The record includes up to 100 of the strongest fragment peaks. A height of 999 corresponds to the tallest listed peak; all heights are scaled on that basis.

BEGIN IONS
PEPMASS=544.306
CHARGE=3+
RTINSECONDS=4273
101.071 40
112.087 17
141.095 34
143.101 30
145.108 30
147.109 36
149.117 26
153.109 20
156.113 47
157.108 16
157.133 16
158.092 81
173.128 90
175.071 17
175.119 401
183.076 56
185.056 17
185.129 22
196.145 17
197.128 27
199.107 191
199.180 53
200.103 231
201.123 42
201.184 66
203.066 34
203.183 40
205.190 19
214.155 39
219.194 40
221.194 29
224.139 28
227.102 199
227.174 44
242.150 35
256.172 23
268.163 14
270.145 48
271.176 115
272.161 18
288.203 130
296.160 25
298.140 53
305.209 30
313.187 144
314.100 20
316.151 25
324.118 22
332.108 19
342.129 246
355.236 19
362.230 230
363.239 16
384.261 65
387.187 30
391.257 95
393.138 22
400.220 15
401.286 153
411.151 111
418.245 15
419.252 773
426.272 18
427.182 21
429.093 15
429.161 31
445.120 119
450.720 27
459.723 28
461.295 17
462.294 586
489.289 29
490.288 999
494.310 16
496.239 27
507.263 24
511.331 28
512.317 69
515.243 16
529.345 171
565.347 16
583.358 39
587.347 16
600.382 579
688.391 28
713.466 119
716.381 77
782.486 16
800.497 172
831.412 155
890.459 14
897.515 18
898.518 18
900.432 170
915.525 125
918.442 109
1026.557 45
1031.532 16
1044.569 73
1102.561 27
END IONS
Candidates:
* [+304.2054]-GGAPEDSLAQLLR - very strong
Elemental formula: C63[13C]7H119N20[15N]O23
Intensity explained: 87%
Bonds covered: 12 of 12
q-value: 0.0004
From protein: RAS p21 protein activator 4 (Rasa4, D3ZQH9)
Precursor neutral mass: 1629.896 Da
Fragment ions:
ion	m/z
y1	175.119
y2	288.203
y3	401.286
y4	529.345
y5	600.382
y6	713.466
y7	800.497
y8	915.525
y9	1044.569
b1	362.230
b2	419.252
b3	490.288
b4	587.347
b5	716.381
b6	831.412
b7	918.442
b8	1031.532
b9	1102.561
y1-H2O	157.108
y1-NH3	158.092
y2-NH3	271.176
y3-NH3	384.261
y4-H2O	511.331
y4-NH3	512.317
y5-NH3	583.358
y7-H2O	782.486
y8-H2O	897.515
y9-H2O	1026.557
b7-H2O	900.432
a2	391.257
a3	462.294
a5	688.391
a7	890.459
int(LA-CO)	157.133
int(SL-CO)	173.128
int(DS-CO)	175.071
int(DS-H2O)	185.056
int(LA)	185.129
int(PE-CO)	199.107
int(LL-CO)	199.180
int(AQ)	200.103
int(SL)	201.123
int(DS)	203.066
int(QL-CO)	214.155
int(PE)	227.102
int(LL)	227.174
int(QL)	242.150
int(SLA)	272.161
int(APE)	298.140
int(LAQ)	313.187
int(EDS-H2O)	314.100
int(DSL)	316.151
int(PED-H2O)	324.118
int(EDS)	332.108
int(PED)	342.129
int(QLL)	355.236
int(DSLA)	387.187
int(SLAQ)	400.220
int(LAQL)	426.272
int(PEDS)	429.161
imm Q	101.071
imm R-NH3	112.087
tag ion	305.209
b1 iso1	363.239
y8-H2O iso1	898.518

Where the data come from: Sample from Rattus rattus. The sample: material: INS-1E insulinoma cells; strain: INS-1E. The proteins had been digested by trypsin. Precursors were fragmented using HCD; instrument: LTQ Orbitrap Velos.